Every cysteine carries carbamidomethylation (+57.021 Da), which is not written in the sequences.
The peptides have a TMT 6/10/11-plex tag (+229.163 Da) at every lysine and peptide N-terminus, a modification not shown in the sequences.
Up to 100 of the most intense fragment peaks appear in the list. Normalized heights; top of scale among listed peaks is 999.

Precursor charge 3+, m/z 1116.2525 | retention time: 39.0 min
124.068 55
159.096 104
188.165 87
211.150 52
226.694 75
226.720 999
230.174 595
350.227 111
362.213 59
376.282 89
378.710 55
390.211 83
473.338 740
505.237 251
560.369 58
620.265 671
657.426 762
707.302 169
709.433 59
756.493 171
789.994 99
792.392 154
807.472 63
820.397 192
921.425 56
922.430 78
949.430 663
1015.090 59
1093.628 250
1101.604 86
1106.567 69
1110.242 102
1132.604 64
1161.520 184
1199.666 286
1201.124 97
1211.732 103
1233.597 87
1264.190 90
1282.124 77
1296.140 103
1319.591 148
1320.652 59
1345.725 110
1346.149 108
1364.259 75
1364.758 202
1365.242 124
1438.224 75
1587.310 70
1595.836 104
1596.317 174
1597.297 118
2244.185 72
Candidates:
1) CDDSLEPDSAWYTPLRPCVVVPSPK (99%)
PTMs: only the fixed ones
Chemical formula: C143[13C]8H234N34[15N]2O45S2
Precursor error: +17.2 ppm
Cleavages seen: 14 of 24
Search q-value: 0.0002
Precursor neutral mass: 3345.736 Da
Identified fragments: 159.096 imm(W), 211.150 internal-PL, 230.174 whole tag, 362.213 a1+, 376.282 y1+, 390.211 b1+, 473.338 y2+, 505.237 b2+, 560.369 y3+, 620.265 b3+, 657.426 y4+, 707.302 b4+, 756.493 y5+, 792.392 a5+, 820.397 b5+, 921.425 a6+, 949.430 b6+, 1093.628 y17++, 1110.242 p-H2O+++, 1161.520 b8+, 1199.666 y19++, 1211.732 y9+, 1264.190 y20++, 1296.140 b20++, 1319.591 b10+, 1364.259 y22++, 1364.758 y22++ M+1, 1365.242 y22++ M+2

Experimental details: The analysed material came from Arabidopsis thaliana. Conditions of this sample: material: whole seedlings. The enzyme used for digestion was trypsin. The instrument was Q Exactive, and the fragmentation method was HCD.